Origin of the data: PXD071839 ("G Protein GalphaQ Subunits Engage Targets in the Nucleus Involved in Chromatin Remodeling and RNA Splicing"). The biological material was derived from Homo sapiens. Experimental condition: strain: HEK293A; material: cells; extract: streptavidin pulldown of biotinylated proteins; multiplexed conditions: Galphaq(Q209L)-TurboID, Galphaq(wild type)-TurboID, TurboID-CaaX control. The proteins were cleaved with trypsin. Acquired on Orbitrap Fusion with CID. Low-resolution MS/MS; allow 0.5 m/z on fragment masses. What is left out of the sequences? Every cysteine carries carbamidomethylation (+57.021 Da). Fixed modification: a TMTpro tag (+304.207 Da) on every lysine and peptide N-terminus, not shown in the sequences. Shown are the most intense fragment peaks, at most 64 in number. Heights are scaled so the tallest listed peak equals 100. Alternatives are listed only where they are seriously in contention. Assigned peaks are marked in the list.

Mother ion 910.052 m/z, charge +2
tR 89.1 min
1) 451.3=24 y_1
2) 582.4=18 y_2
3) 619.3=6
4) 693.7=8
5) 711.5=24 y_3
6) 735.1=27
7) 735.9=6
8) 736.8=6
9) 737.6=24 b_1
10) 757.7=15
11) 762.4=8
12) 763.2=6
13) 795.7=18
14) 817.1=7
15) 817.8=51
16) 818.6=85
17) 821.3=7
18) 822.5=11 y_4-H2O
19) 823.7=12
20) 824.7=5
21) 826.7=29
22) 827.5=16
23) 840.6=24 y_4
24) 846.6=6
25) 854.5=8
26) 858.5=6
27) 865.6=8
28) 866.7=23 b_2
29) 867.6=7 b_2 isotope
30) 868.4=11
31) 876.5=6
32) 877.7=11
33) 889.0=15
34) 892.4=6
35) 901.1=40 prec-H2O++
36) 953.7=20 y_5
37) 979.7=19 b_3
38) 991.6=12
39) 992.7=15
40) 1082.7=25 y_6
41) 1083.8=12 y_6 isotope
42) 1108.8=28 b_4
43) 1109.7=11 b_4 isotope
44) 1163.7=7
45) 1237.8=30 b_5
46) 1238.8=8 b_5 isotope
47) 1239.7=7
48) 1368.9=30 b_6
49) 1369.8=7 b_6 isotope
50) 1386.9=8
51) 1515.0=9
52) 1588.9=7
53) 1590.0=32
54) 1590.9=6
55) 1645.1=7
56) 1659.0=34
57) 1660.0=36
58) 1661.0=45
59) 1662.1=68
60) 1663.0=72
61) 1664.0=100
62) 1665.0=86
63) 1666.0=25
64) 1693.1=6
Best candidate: KEIEEMK (very high, 98%)
Modified residues: only the fixed ones
Intensity explained: 28%
Backbone bonds with an ion: 6 of 6
Measured neutral mass: 1818.089 Da
Residues the ladder does not order: none